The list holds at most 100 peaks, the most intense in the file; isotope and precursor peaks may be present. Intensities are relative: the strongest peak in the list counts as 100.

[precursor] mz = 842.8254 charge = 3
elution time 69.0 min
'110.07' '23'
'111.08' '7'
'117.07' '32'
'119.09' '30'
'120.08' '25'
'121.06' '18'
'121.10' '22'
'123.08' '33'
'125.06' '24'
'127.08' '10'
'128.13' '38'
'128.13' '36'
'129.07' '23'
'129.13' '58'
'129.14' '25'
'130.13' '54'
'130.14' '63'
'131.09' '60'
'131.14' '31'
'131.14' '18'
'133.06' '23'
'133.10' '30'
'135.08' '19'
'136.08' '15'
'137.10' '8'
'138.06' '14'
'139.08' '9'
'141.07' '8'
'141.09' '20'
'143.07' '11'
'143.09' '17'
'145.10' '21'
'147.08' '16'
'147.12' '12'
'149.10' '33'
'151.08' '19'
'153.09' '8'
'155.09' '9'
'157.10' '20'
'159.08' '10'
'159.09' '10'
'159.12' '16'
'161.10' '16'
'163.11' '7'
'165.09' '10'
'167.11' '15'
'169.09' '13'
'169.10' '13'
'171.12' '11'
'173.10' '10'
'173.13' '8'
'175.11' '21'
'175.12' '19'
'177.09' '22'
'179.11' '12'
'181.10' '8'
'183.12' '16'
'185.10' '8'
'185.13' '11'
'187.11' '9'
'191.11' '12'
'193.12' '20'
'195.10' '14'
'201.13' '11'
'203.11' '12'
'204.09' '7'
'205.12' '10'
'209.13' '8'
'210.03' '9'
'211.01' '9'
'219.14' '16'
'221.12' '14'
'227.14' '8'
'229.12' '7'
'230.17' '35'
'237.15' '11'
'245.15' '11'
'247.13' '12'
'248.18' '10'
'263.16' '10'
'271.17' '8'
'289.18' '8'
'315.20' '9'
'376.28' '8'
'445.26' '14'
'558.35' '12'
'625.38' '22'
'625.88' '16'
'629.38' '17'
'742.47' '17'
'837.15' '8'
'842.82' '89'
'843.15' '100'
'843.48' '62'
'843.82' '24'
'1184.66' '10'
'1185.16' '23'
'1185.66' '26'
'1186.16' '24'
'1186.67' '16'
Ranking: {"(+229.16)-SQLALFSVSDK(+229.16)TGLVEFAR": "85%"}
Chemical formula: C109[13C]8H190N26[15N]2O33
Monoisotopic mass: 2525.4259 Da
From protein: Bifunctional purine biosynthesis protein ATIC (Atic, Q9CWJ9)
Protein positions: 4-22
Species: Mus musculus
Measured neutral mass: 2525.454 Da
Assignments: 175.12 y1 | 625.38 y9^2+ | 445.26 b2 | 558.35 b3 | 629.38 b4 | 742.47 b5 | 837.15 parent-17^3+ | 842.82 parent^3+ | 120.08 F immonium | 230.17 whole tag | 128.13 reporter ion | 128.13 reporter ion | 129.13 reporter ion | 129.14 reporter ion | 130.13 reporter ion | 130.14 reporter ion | 131.14 reporter ion | 131.14 reporter ion | 625.88 y9^2+ 13C | 843.15 parent^3+ 13C | 843.48 parent^3+ 13C2 | 843.82 parent^3+ 13C3

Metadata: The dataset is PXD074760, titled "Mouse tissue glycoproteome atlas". Material from Mus musculus was analysed. Sample conditions: strain: C57BL/6N; material: small intestine; extract: glycopeptide enriched (ZIC-HILIC); sex: 5 male and 5 female mice plus pooled reference in one TMT set. Digestion: trypsin. Fragment spectra were generated by HCD and measured on Orbitrap Exploris 240.